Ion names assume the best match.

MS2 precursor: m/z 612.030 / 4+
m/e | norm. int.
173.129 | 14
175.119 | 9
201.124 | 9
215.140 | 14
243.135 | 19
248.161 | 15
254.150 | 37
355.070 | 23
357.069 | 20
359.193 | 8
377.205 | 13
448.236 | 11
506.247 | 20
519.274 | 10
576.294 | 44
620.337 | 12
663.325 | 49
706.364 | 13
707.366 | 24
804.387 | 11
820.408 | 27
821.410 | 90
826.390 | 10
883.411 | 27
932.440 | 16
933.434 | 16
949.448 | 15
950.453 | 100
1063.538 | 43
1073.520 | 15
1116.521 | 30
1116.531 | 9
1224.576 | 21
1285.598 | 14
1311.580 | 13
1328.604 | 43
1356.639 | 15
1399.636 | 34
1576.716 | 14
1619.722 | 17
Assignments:
m/z 175.12: y1 +R
m/z 448.24: y3 +LC(cam)
m/z 519.27: y4 +A
m/z 576.29: y5 +G
m/z 663.33: y6 +S
m/z 826.39: y7 +Y
m/z 883.41: y8 +G
m/z 1116.52: b9
m/z 1328.60: b11 +PD
m/z 1399.64: b12 +A
m/z 1619.72: b14 +YG
m/z 1311.58: b11-NH3
Proposed sequence: K(carb)LEHHAQNDPDAYGYSGALC(cam)R, probability 0.65 / (carb)-KLEHHAQNDPDAYGYSGALC(cam)R, probability 0.15
Observed mass: 2444.091 Da

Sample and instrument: The biological material was derived from Enterobacter cloacae. Cells treated overnight with probe plus NV716 were bead-lysed, clicked to desthiobiotin-PEG3-azide and enriched on streptavidin. Proteins ran briefly into a NuPAGE gel and were trypsin digested. LC-MS/MS ran on a Q Exactive Plus with HCD, label-free quantification. Sample conditions: strain: ATCC 23355; material: cell lysate; extract: streptavidin enrichment of click-labelled proteins. The peptides result from digestion with trypsin. MS/MS acquired on Q Exactive Plus. These are deconvoluted peaks, so an ion of higher charge, the precursor included, can appear at its 1+ m/z.